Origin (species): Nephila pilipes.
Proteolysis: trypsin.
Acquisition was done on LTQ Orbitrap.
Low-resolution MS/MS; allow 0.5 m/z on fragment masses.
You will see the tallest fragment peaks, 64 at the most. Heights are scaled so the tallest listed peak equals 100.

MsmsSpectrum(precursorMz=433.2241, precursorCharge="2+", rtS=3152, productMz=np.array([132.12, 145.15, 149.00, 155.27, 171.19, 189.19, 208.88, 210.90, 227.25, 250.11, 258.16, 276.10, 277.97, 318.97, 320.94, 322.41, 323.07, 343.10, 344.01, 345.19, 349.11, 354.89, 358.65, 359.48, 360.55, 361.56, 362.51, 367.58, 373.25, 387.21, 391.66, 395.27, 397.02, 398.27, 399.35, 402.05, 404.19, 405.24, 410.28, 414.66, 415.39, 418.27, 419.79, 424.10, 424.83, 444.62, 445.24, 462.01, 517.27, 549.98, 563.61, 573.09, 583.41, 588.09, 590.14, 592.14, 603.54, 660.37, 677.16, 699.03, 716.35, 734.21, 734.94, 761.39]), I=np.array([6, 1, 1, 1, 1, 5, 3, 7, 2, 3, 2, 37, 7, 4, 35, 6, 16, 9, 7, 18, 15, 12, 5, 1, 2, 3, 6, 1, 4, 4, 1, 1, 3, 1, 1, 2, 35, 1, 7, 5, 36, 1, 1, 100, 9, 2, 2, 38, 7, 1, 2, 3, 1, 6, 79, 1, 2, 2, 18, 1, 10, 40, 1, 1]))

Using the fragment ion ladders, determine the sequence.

Charge 2+ and m/z 433.2241 put the neutral mass of the precursor at 864.434 Da.

y series, C-terminal residue first, counted from water plus a proton (19.018):
y1 132.12: +113.10 = L/I
y2 189.19: +57.07 = G
y3 276.10: +86.91 = S
y4 404.19: +128.09 = K/Q
y5 517.27: +113.08 = L/I
y6 588.09: +70.82 = A
Final y -> MH+: 277.35 = tentatively N + Y, order unknown

b fragments, read from the N-terminus, starting with one proton (1.007):
b2 277.97: +276.96 = tentatively N + Y, order unknown
b3 349.11: +71.14 = A
b4 462.01: +112.90 = L/I
b5 590.14: +128.13 = K/Q
b6 677.16: +87.02 = S
b7 734.21: +57.05 = G
From the last b ion to the whole peptide (MH+, less water): 113.22 = L/I

That gives (276.96 Da)AL(K/Q)SGL; these steps do not settle the rest. I and L are not distinguished.

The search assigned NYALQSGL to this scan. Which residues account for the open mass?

276.96 Da is NY, whose residues add up to 277.106.
Its calculated mass is 864.434 Da, and the precursor gives 864.434.

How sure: very high, 99%
Peak labels: 424.10: precursor-H2O^2+; 590.14: b5; 734.21: b7; 462.01: b4; 276.10: y3; 404.19: y4; 320.94: a3; 677.16: b6; 349.11: b3; 716.35: b7-H2O; 277.97: b2; 517.27: y5; 132.12: y1; 588.09: y6; 189.19: y2; 387.21: y4-NH3; 573.09: b5-NH3; 250.11: a2; 258.16: y3-H2O; 405.24: y4 iso1